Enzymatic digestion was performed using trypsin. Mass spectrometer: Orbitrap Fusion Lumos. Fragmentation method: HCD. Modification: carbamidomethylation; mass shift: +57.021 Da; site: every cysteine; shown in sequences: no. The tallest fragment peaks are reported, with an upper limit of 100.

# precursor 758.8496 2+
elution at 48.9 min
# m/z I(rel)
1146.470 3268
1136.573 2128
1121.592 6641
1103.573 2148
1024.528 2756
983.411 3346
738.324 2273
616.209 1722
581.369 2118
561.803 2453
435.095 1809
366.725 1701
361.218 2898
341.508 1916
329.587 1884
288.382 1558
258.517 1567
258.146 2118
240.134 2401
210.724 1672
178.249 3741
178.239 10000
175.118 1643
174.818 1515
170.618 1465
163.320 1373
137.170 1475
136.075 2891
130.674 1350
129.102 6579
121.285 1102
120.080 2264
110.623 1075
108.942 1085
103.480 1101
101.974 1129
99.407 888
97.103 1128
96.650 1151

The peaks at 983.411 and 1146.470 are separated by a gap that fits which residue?
Delta = 163.059; match: tyrosine (Y) (residue mass 163.063).

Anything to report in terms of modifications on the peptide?
No.

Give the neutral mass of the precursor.
Subtract 1.00728 from the m/z and multiply the result by 2: 1515.685 Da.

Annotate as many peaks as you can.
  175.118 y1 +R
  361.218 y3 +SV
  738.324 y6 +MMD
  983.411 y8 +NM
  1146.470 y9 +Y
  258.146 b3 +LGS
  240.134 b3-H2O
  136.075 immonium Y

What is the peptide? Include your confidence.
#1 LGSLYNMMMDSVR (0.99)

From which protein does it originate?
Metalloendopeptidase PepO (CLI71_04170, A0A0S3UJX5), residues 97 to 109 (not unique: other genes encoding it, 8).